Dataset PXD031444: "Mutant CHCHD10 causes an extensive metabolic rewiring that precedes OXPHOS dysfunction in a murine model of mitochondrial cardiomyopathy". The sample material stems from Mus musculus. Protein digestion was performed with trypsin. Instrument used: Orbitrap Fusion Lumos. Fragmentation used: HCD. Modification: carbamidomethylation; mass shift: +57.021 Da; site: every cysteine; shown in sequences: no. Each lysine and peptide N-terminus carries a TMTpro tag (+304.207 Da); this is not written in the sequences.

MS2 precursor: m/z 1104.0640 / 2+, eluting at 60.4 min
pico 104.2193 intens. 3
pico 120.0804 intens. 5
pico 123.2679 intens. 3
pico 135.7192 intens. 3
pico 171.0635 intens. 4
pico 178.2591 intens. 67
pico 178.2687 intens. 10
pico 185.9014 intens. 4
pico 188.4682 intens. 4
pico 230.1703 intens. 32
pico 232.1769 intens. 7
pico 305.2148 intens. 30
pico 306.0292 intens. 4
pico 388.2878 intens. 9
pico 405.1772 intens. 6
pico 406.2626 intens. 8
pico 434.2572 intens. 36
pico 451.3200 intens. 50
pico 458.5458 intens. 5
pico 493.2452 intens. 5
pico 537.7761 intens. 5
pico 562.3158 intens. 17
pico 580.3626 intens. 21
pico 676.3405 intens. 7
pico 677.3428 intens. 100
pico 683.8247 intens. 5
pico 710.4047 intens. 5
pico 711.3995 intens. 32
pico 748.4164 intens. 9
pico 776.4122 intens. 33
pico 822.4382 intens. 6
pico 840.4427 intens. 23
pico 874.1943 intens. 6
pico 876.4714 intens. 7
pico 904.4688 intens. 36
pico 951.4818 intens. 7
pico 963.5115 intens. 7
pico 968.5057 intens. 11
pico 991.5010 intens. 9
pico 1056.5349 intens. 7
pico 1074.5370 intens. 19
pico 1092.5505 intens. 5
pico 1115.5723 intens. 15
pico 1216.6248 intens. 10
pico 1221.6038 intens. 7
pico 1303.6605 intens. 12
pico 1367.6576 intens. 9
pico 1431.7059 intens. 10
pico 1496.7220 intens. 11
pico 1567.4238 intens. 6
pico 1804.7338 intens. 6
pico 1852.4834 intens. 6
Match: EQDVQSTFQEMEK
Certainty: very high
Not ruled out: none
Modified residues: only the fixed ones
Formula: C82[13C]14H153N19[15N]4O33S
Monoisotopic mass: 2206.1073 Da
Precursor mass error: +2.8 ppm
Backbone bonds with an ion: 12 of 12
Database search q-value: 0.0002
Protein: 3-oxoacyl-[acyl-carrier-protein] reductase (Cbr4, Q91VT4)
Position in protein: 60-72
Organism: Mus musculus
Residues whose order the peaks leave open: none
Assigned peaks: b3 at 677.3428 | y1 at 451.3200 | b5 at 904.4688 | b1 at 434.2572 | b4 at 776.4122 | y3 at 711.3995 | cleaved tag at 305.2148 | y4 at 840.4427 | y2 at 580.3626 | b7-H2O at 1074.5370 | b2 at 562.3158 | y6 at 1115.5723 | y8 at 1303.6605 | y5 at 968.5057 | b10 at 1496.7220 | y9 at 1431.7059 | y7 at 1216.6248 | b6 at 991.5010 | a4 at 748.4164 | a1 at 406.2626 | a5 at 876.4714 | a6 at 963.5115 | b8-H2O at 1221.6038 | y5-NH3 at 951.4818 | int(FQE) at 405.1772 | y4-H2O at 822.4382 | b7 at 1092.5505 | immonium F at 120.0804